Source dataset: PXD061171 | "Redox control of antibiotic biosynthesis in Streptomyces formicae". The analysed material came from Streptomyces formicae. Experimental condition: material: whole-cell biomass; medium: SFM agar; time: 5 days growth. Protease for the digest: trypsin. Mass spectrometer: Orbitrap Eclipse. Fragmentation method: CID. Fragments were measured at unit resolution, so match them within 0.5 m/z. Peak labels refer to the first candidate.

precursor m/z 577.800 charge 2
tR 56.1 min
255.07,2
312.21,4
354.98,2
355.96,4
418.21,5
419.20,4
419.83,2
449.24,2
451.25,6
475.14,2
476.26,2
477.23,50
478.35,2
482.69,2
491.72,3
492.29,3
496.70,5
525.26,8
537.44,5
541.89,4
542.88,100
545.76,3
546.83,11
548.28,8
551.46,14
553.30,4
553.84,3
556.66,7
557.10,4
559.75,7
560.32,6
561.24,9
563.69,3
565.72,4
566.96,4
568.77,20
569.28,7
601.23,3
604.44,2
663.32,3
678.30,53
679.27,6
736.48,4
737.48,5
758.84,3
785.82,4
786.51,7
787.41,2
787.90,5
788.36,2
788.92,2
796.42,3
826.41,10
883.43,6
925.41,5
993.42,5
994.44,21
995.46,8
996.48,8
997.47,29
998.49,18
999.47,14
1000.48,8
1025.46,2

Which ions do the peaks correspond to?
492.29 y4; 678.30 y5 +W; 477.23 b2 +[TMTpro]-GD; 663.32 b3 +W; 826.41 b4 +Y; 883.43 b5 +G; 312.21 y3-NH3; 449.24 a2; 568.77 parent-H2O²⁺; 478.35 b2 isotope; 679.27 y5 isotope

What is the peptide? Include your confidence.
[TMTpro]-GDWYGPR
Assignment confidence: 98%